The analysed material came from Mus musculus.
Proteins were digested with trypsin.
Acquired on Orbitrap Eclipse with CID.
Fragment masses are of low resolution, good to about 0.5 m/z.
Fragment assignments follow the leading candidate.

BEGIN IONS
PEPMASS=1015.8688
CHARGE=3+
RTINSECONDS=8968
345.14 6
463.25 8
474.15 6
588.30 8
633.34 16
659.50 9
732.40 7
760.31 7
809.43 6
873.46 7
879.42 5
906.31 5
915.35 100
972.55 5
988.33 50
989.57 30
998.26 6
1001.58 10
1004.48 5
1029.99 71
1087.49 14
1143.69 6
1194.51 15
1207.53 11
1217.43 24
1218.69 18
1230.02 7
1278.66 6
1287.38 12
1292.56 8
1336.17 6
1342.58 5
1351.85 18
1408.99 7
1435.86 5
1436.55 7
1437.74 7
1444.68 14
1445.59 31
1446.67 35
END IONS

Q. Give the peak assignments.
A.
ion	m/z
y2 +SK(tmt)	463.25
y4 +GL	633.34
y5 +V	732.40
y6 +F	879.42
y12(2+)	809.43
y14(2+) +VL	915.35
y15(2+) +D	972.55
y17(2+) +GG	1029.99
y18(2+) +D	1087.49
y19(2+) +L	1143.69
y20(2+) +T	1194.51
y21(2+) +A	1230.02
b1 +(tmt)-D	345.14
b2 +E	474.15
b3 +N	588.30
b4 +A	659.50
b5 +T	760.31
b6 +L	873.46
b7 +D	988.33
b10 +GGD	1217.43
b20(2+)	1207.53
b22(2+) +GL	1292.56

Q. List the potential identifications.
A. (tmt)-DENATLDGGDVLFTGREFFVGLSK(tmt)
How sure: 0.99

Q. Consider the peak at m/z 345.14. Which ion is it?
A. The peak at m/z 345.14 is the ion b1, which here means the first residue (D), charge 1+.

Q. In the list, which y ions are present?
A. y2, y4, y5, y6, y12, y14, y15, y17, y18, y19, y20 and y21.

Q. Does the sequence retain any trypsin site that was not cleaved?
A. Yes, 1; the enzyme did not cut after R16.

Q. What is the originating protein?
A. N(G),N(G)-dimethylarginine dimethylaminohydrolase 1 (Ddah1, Q9CWS0), residues 121 to 144.